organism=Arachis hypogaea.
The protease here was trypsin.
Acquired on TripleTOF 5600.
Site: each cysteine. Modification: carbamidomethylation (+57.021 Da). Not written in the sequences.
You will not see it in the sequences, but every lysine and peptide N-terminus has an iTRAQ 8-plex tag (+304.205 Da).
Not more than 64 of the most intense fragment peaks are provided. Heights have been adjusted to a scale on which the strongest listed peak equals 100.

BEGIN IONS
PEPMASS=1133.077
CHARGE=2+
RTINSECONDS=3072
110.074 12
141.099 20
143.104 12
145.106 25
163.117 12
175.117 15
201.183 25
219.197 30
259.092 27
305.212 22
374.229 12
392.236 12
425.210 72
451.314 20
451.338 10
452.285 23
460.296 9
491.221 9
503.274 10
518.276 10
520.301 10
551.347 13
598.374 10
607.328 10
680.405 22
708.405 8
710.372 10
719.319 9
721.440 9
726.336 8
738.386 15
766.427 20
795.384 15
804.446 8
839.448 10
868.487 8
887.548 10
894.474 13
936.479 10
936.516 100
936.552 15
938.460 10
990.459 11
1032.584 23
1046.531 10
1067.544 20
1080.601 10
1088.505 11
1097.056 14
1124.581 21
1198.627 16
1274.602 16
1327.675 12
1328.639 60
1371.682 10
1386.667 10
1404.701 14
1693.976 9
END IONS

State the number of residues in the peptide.
Residue count: 17.

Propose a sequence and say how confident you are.
SQSMTVEFDGILLDYSR
Confidence: 99%
Next best: none found

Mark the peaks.
y8	936.52
y3	425.21
intact tag	305.21
parent-NH3²⁺	1124.58
b7	1067.54
y10	1198.63
y1	175.12
b4	738.39
y11	1327.68
b2-NH3	503.27
b2	520.30
b10	1386.67
b3	607.33

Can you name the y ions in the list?
y1, y3, y8, y10 and y11.

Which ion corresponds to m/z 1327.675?
m/z 1327.675 is identified as y11, representing the last 11 residues (EFDGILLDYSR), charge 1+.